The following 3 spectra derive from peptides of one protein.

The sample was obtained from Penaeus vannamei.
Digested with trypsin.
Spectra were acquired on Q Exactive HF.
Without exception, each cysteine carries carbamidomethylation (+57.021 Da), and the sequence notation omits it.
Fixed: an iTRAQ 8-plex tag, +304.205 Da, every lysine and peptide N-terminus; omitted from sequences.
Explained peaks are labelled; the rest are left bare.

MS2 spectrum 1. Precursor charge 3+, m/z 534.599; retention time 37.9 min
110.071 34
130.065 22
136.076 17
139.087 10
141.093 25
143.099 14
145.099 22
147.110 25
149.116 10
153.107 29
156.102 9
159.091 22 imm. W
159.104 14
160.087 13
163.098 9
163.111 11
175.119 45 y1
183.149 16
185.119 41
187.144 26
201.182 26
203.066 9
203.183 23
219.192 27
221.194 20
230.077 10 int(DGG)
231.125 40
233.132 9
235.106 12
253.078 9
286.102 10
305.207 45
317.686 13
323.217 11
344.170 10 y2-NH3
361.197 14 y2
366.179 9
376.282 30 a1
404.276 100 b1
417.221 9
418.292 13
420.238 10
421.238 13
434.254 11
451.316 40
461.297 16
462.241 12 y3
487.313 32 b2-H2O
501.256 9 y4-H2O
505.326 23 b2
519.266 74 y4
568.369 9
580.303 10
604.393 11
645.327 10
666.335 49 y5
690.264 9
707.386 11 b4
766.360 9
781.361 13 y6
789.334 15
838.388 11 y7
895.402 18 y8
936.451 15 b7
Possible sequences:
1) VTSDGGDFGTWR: 99%

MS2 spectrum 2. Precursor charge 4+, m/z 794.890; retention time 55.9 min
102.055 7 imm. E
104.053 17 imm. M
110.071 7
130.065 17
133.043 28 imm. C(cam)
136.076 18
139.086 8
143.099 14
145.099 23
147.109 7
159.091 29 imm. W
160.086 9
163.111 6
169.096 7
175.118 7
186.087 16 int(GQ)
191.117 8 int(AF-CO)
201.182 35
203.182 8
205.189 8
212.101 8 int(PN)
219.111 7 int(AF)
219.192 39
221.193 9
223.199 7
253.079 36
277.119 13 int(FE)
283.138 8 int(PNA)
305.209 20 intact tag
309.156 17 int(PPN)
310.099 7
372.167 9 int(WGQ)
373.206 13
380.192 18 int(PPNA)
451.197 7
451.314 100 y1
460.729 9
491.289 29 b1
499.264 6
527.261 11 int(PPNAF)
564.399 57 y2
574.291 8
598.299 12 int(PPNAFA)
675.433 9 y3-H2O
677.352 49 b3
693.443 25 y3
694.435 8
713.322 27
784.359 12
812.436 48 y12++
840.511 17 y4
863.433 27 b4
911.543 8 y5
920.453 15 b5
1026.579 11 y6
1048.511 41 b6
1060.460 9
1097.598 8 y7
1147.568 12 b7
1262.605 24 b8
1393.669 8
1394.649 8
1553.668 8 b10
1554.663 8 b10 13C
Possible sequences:
1) WGEWGQVDMCPPNAFADAFEIK: 99%

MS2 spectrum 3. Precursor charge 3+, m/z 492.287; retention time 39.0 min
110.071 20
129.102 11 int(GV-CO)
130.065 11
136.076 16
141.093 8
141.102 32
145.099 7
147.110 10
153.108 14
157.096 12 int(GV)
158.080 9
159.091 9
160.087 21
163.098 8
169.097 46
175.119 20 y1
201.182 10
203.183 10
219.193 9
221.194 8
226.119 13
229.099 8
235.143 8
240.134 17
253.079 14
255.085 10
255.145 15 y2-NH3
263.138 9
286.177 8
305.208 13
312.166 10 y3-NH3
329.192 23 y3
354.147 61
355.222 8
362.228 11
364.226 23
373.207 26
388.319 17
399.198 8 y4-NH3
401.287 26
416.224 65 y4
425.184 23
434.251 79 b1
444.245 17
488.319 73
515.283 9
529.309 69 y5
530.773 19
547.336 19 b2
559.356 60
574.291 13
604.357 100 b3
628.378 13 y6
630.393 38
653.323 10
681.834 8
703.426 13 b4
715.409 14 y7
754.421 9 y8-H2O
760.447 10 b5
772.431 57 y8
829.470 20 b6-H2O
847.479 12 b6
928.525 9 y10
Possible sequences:
1) EIGVGSVLSGPR: 99%

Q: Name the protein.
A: Putative vitelline membrane outer layer protein 1-like (C7M84_024058, A0A423U2A3).

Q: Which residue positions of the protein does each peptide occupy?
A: EIGVGSVLSGPR (33-44), WGEWGQVDMCPPNAFADAFEIK (150-171), VTSDGGDFGTWR (201-212).

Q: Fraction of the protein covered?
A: 46 out of 312 residues (15%).